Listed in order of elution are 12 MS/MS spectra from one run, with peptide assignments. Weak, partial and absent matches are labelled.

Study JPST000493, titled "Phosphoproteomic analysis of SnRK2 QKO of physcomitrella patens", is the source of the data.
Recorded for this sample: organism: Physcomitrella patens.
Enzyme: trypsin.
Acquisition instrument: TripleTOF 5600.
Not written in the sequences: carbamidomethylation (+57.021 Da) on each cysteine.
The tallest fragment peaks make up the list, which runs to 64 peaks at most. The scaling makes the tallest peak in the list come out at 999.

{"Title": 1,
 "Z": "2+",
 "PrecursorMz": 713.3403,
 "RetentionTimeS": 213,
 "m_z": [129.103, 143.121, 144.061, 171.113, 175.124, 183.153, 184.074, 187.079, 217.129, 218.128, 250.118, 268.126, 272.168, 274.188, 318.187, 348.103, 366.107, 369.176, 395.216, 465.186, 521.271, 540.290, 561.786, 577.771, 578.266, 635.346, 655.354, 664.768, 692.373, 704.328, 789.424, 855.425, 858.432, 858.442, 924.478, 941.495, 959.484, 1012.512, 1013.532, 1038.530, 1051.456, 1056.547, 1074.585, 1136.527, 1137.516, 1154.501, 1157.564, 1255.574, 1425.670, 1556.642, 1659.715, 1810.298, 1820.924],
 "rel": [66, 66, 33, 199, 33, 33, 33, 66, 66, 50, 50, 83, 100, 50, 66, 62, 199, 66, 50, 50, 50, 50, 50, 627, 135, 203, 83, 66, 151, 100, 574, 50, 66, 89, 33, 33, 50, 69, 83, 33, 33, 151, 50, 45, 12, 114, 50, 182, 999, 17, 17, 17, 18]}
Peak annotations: y2 +VR at 274.188, y5 +PYT at 635.346, y6 +G at 692.373, y7 +P at 789.424, y7++ at 395.216, y10++ +PTS[+79.9663] at 577.771, y11 +T at 1255.574, b2 +AV at 171.113, b10 at 1051.456, y4-NH3 at 521.271, y8-H3PO4 at 858.442, y9-H3PO4 at 959.484, y10-H3PO4 at 1056.547, precursor at 1425.670, internal PTS[+79.9663] at 366.107
Peptide: AVTPTS[+79.9663]PGPYTVR (confidence 0.95)

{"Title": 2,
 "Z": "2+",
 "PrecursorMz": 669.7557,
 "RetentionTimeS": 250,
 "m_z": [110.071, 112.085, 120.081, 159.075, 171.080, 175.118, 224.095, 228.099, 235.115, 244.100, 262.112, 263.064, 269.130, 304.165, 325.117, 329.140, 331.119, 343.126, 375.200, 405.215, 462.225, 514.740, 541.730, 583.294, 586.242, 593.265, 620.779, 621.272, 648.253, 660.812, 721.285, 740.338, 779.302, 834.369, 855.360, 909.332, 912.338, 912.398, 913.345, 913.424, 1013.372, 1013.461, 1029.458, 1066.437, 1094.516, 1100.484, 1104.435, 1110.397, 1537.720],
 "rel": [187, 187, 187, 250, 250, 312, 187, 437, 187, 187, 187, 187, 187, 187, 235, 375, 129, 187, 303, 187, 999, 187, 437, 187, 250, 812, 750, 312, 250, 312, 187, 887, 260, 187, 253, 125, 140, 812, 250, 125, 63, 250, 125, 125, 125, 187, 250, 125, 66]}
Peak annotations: y1 +R at 175.118, y2 +E at 304.165, y3 +A at 375.200, y4 +S at 462.225, y5 +M at 593.265, y6 +F at 740.338, y7 +D at 855.360, y8 +G at 912.398, b2 +SA at 159.075, y10-H3PO4++ at 541.730, b3-H3PO4 at 228.099, b4-H3PO4 at 329.140, b7-H3PO4 at 648.253, b8-H3PO4 at 779.302, precursor-H3PO4++ at 620.779, immonium R-NH3 at 112.085, immonium F at 120.081
Peptide: SAS[+79.9663]TGDFMSAER (confidence 0.80); alternatively SAST[+79.9663]GDFMSAER (confidence 0.15)

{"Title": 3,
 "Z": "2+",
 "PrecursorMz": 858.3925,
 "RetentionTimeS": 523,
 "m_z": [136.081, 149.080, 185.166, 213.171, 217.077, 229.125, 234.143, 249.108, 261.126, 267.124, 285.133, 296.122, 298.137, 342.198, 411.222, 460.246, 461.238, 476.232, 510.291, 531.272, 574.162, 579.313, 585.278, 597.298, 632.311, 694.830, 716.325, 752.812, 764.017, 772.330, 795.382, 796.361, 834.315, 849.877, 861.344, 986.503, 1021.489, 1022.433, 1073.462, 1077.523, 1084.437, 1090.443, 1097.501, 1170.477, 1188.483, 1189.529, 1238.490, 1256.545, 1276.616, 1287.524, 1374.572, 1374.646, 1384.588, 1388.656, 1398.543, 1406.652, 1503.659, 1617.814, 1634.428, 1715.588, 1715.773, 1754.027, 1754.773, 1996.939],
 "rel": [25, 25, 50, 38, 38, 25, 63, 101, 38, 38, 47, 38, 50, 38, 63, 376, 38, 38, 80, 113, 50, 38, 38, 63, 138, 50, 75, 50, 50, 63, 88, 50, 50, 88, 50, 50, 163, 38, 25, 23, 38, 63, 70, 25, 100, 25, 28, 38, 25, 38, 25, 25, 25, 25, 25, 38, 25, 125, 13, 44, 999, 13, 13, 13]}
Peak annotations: y2 +SK at 234.143, y4 +PE at 460.246, y5 +A at 531.272, y6 +T at 632.311, y7 +Y at 795.382, y9 +PE at 1021.489, y10 +S[+79.9663] at 1188.483, y11 +V at 1287.524, y12 +S at 1374.572, b3 +VLE at 342.198, b9 at 1084.437, b11 +TA at 1256.545, y10-H2O at 1170.477, y12-H3PO4 at 1276.616, b4-H2O at 411.222, b5-H2O at 510.291, a2 at 185.166, precursor-NH3++ at 849.877, precursor at 1715.773, internal APE at 298.137
Peptide: VLESVS[+79.9663]PEYTAPESK (confidence 0.99)

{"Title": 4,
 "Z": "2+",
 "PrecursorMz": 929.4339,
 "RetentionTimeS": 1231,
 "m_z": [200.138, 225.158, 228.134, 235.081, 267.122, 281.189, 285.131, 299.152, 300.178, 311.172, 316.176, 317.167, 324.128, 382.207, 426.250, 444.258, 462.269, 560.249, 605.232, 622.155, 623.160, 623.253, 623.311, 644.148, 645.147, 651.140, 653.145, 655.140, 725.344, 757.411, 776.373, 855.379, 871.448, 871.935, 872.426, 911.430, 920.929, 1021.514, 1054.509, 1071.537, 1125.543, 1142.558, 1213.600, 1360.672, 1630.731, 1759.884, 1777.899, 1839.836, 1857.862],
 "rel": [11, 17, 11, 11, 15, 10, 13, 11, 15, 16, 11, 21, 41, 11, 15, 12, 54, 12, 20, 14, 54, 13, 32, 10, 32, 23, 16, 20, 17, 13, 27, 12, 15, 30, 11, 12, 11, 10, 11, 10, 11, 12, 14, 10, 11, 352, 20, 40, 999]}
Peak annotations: y7 at 855.379, y15 at 1630.731, y16++ +I at 872.426, b2 +NI at 228.134, y7-H3PO4 at 757.411, y10-H3PO4 at 1071.537, y11-H3PO4 at 1142.558, y12-H3PO4 at 1213.600, y13-H3PO4 at 1360.672, b3-H2O at 311.172, b4-H2O at 382.207, a2 at 200.138, precursor-NH3++ at 920.929, precursor at 1857.862
Peptide: NITAFAANAEQSAT[+79.9663]GRR (confidence 0.55); alternatively NITAFAANAEQS[+79.9663]ATGRR (confidence 0.30)

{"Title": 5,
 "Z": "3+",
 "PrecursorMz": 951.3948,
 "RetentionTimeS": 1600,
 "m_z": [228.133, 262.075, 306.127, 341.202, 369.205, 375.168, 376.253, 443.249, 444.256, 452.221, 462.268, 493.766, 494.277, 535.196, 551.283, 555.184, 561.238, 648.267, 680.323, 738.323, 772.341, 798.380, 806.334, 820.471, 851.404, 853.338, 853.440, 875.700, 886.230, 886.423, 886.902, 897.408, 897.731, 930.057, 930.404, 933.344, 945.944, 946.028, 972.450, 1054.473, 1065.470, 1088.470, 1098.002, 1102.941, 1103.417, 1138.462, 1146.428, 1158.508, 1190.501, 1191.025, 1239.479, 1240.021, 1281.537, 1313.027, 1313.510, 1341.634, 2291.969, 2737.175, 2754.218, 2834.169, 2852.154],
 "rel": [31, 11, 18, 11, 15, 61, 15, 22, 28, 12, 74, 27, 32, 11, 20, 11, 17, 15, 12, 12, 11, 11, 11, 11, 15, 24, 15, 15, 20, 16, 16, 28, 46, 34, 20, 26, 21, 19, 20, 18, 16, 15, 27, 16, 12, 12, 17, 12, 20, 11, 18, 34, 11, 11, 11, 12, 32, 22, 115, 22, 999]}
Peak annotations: y7++ at 443.249, y8++ +T at 493.766, y9++ +D at 551.283, y11++ +EE at 680.323, y18++ at 1102.941, y19 +S at 2291.969, y21++ +M[+15.9949]W at 1313.027, b2 +LN at 228.133, b3 +M[+15.9949] at 375.168, b4 +W at 561.238, y11-H2O at 1341.634, y13-H3PO4++ at 772.341, y20-H3PO4++ at 1190.501, precursor-CH4SO+++ at 930.057, precursor at 2852.154
Peptide: LNM[+15.9949]WSYGDVES[+79.9663]DEEDTPRRPM[+15.9949]GR (confidence 0.80); alternatively LNM[+15.9949]WSY[+79.9663]GDVESDEEDTPRRPM[+15.9949]GR (confidence 0.05)

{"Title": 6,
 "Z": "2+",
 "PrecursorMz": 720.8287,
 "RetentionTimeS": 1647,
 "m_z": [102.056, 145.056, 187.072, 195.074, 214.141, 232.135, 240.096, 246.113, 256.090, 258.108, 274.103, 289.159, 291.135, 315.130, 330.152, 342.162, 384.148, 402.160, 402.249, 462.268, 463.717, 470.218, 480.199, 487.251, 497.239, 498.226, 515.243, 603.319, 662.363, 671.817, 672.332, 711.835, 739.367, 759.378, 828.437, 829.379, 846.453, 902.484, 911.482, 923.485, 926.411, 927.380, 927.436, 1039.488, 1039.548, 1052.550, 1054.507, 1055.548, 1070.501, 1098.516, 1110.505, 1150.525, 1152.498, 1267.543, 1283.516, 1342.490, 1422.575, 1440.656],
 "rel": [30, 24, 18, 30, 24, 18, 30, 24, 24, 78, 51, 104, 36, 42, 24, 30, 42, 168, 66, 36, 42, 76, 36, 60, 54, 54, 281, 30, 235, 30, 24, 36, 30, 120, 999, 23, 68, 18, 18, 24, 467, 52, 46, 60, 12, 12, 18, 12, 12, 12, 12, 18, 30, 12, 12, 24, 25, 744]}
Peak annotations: y3 +GGR at 289.159, y4 +L at 402.249, y6 +PY at 662.363, y8 +PS[+79.9663] at 926.411, y8++ at 463.717, y9 +L at 1039.488, b3 +SGE at 274.103, b4 +Q at 402.160, b5 +L at 515.243, b10 at 1152.498, y8-H3PO4 at 828.437, y10-NH3 at 1150.525, b3-H2O at 256.090, b4-H2O at 384.148, b5-H2O at 497.239, b5-NH3 at 498.226, b10-H3PO4 at 1054.507, a3 at 246.113, a5 at 487.251, precursor-H2O++ at 711.835, precursor at 1440.656, internal GE at 187.072, internal EQ-H2O at 240.096, internal EQ at 258.108, internal GEQ at 315.130, immonium E at 102.056
Peptide: SGEQLPS[+79.9663]PYLGGR (confidence 0.99)

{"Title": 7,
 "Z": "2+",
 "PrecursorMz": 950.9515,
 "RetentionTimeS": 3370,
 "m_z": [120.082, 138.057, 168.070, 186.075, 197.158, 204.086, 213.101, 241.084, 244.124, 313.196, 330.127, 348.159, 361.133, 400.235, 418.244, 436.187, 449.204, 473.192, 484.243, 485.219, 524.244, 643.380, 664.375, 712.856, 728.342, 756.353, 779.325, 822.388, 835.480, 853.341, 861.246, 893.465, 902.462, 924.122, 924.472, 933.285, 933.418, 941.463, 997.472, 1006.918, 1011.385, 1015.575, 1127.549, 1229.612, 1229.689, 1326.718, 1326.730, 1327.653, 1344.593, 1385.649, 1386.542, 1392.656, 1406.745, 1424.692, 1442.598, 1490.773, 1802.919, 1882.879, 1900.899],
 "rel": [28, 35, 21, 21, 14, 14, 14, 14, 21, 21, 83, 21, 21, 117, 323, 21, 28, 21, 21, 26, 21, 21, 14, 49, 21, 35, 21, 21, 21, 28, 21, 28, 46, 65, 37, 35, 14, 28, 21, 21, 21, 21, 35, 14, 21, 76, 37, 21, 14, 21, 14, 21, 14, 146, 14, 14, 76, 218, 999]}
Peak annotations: y8 at 941.463, y10 +GE at 1127.549, y12 +SL at 1327.653, y13 +P at 1424.692, y13++ at 712.856, b3 +EEA at 330.127, y6-H3PO4 at 643.380, y12-H3PO4 at 1229.689, y13-H3PO4 at 1326.730, b2-H2O at 241.084, b7-H2O at 756.353, precursor at 1900.899, immonium F at 120.082
Peptide: EEAFPSLGESLTTKPS[+79.9663]K (confidence 0.45); alternatively EEAFPSLGESLTT[+79.9663]KPSK (confidence 0.20); alternatively EEAFPSLGESLT[+79.9663]TKPSK (confidence 0.15); alternatively EEAFPSLGES[+79.9663]LTTKPSK (confidence 0.10)

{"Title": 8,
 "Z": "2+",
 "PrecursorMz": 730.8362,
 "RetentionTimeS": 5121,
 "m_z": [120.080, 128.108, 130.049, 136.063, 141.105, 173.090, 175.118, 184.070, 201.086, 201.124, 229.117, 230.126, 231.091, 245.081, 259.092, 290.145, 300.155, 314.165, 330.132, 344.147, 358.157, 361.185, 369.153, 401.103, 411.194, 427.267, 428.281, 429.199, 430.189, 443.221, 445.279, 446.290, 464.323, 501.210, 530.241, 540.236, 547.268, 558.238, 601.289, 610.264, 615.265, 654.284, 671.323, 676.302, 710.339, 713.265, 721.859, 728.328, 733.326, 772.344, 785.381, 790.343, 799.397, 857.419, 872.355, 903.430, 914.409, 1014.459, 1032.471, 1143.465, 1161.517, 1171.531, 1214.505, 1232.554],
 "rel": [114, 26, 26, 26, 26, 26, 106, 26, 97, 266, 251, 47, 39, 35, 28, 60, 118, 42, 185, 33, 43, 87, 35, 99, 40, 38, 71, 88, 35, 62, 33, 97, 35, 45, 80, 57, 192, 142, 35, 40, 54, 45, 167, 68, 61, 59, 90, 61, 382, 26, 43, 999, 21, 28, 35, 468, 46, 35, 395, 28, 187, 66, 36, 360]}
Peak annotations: y1 +R at 175.118, y2 +D at 290.145, y3 +A at 361.185, y4 +W at 547.268, y5 +E at 676.302, y6 +G at 733.326, y7 +G at 790.343, y8 +L at 903.430, y9 +E at 1032.471, y10 +E at 1161.517, y11 +A at 1232.554, b2 +DI at 229.117, b3 +A at 300.155, b4 +E at 429.199, b5 +E at 558.238, b6 +L at 671.323, b8 +GG at 785.381, b9 +E at 914.409, b11 +WA at 1171.531, y4-NH3 at 530.241, y6-H2O++ at 358.157, y7-H2O at 772.344, y8-H2O++ at 443.221, y9-H2O at 1014.459, b4-H2O at 411.194, b5-H2O at 540.236, b7-H2O at 710.339, a2 at 201.124, internal AE-CO at 173.090, internal AE at 201.086, internal EE at 259.092, internal AEE at 330.132
Peptide: DIAEELGGEWADR (confidence 0.99)

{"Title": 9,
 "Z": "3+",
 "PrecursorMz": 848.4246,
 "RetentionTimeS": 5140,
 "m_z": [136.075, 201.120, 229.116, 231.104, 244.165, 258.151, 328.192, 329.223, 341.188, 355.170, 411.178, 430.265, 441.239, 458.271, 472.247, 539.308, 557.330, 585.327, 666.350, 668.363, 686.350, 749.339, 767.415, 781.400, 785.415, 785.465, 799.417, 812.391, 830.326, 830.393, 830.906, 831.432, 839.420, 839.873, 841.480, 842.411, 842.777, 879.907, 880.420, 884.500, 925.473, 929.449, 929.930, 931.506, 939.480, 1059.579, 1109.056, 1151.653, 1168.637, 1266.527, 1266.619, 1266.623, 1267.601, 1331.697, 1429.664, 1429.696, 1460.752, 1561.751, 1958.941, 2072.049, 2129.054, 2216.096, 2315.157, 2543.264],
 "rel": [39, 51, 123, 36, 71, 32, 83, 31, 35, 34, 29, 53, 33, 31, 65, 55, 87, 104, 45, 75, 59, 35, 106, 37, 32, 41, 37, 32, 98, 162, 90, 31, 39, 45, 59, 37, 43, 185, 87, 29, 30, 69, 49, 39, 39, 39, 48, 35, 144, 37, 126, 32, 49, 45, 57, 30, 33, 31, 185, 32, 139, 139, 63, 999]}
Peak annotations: y2 +PK at 244.165, y8 at 939.480, y11 +PTE at 1266.619, y12 +Y at 1429.664, y14++ +TE at 830.393, y15++ +V at 879.907, y16++ +V at 929.449, y17 +T at 1958.941, y18 +L at 2072.049, y19 +G at 2129.054, y20 +S at 2216.096, y21 +V at 2315.157, b2 +LD at 229.116, b3 +V at 328.192, b5 +SG at 472.247, b6 +L at 585.327, b9 +TVV at 884.500, y8-H3PO4 at 841.480, y11-H3PO4 at 1168.637, y12-H3PO4 at 1331.697, y12-H3PO4++ at 666.350, y13-H3PO4 at 1460.752, y14-H3PO4++ at 781.400, b7-H2O at 668.363, b8-H2O at 767.415, a2 at 201.120, a6 at 557.330, precursor-H2O+++ at 842.411, precursor at 2543.264, immonium Y at 136.075
Peptide: LDVSGLTVVTEYPTETATRVS[+79.9663]PK (confidence 0.45); alternatively LDVSGLTVVTEYPTET[+79.9663]ATRVSPK (confidence 0.30); alternatively LDVSGLTVVTEYPTETAT[+79.9663]RVSPK (confidence 0.25)

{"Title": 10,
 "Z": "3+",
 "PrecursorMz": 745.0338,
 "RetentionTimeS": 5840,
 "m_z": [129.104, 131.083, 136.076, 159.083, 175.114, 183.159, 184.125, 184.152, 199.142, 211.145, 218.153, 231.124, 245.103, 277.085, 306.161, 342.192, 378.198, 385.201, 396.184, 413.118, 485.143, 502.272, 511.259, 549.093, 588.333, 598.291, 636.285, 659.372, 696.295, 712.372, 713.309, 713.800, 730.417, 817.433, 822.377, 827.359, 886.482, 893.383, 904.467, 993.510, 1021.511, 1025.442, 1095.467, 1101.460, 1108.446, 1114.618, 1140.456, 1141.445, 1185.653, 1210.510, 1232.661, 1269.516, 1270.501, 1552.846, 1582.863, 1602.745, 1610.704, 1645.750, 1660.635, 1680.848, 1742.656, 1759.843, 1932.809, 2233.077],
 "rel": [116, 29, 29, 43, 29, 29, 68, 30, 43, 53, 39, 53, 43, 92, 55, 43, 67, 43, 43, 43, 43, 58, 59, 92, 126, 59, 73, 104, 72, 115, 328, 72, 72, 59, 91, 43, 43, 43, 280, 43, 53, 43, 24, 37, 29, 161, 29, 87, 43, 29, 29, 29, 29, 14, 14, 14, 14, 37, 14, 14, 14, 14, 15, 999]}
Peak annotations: y4 at 378.198, y6 +PI at 588.333, y7 +A at 659.372, y8 +A at 730.417, y9 +S at 817.433, y10 +S at 904.467, y12 +PI at 1114.618, y13 +A at 1185.653, b16 at 1645.750, b6-H3PO4 at 636.285, b8-H3PO4 at 822.377, b10-H3PO4 at 1021.511, b10-H2O at 1101.460, b10-H3PO4++ at 511.259, precursor-H3PO4+++ at 712.372, precursor at 2233.077
Peptide: S[+79.9663]ADDKHSVKAPISSAAPISSGK (confidence 0.55); alternatively SADDKHS[+79.9663]VKAPISSAAPISSGK (confidence 0.35)

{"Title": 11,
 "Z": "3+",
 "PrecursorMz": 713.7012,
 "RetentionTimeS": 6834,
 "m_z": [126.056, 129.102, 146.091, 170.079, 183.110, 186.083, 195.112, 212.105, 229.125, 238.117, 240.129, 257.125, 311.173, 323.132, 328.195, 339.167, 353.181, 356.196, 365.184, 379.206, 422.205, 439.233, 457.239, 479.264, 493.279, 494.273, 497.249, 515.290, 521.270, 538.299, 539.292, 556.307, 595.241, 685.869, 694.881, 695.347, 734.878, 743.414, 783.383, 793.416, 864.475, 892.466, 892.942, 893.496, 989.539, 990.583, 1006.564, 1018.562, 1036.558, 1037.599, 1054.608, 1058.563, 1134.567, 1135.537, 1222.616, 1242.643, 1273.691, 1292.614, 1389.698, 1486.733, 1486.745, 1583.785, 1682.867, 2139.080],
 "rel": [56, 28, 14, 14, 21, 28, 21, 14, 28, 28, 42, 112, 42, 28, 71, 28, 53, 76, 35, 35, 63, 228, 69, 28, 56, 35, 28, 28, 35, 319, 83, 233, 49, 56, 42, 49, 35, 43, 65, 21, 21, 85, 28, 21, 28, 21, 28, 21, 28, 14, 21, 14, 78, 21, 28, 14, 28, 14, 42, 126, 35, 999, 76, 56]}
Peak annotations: y5 at 595.241, y11 at 1134.567, y13 +SA at 1292.614, y14 +P at 1389.698, y14++ at 695.347, y15 +P at 1486.733, y16 +P at 1583.785, y17 +V at 1682.867, y18++ +T at 892.466, b3 +AGQ at 257.125, b4 +V at 356.196, b5 +T at 457.239, b6 +V at 556.307, y1-H2O at 129.102, y15-H3PO4++ at 694.881, y15-H2O++ at 734.878, y16-H3PO4++ at 743.414, y16-H2O++ at 783.383, b4-NH3 at 339.167, b5-H2O at 439.233, b6-H2O at 538.299, b6-NH3 at 539.292, precursor at 2139.080, internal PP at 195.112, internal APAA at 311.173, internal PPSA at 353.181, internal PPSAPA at 521.270
Peptide: AGQVTVPPPSAPAAATKPSS[+79.9663]PK (confidence 0.50); alternatively AGQVTVPPPSAPAAAT[+79.9663]KPSSPK (confidence 0.20); alternatively AGQVTVPPPSAPAAATKPS[+79.9663]SPK (confidence 0.15); alternatively other (confidence 0.15)

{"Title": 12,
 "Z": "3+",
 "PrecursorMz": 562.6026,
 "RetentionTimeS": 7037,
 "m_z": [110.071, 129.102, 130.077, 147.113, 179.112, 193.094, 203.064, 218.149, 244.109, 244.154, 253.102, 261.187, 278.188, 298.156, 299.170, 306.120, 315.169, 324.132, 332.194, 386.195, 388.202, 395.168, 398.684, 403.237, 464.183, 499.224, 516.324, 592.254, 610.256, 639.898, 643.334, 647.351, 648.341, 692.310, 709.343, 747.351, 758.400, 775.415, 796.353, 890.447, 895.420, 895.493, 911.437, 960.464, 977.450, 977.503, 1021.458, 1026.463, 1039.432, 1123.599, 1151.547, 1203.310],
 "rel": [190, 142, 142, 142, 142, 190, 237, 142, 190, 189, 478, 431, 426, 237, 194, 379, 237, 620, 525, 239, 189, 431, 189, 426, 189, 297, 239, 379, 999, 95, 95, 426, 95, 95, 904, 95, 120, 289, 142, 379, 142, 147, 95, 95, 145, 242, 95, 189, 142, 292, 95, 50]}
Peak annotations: y1 +K at 147.113, y2 +A at 218.149, y3 +N at 332.194, y4 +A at 403.237, y5 +L at 516.324, y6 +M at 647.351, y7 +Q at 775.415, y8 +D at 890.447, b3 +DHA at 324.132, b4 +A at 395.168, b6 +SQ at 610.256, b8 +VS at 796.353, b8++ at 398.684, b10 +DQ at 1039.432, y1-H2O at 129.102, y3-NH3 at 315.169, y7-NH3 at 758.400, y9-NH3 at 960.464, b3-H2O at 306.120, b5-H2O at 464.183, b6-H2O at 592.254, b7-NH3 at 692.310, internal LAN at 299.170, immonium H at 110.071
Peptide: DHAASQVSDQMLANAK (confidence 0.99)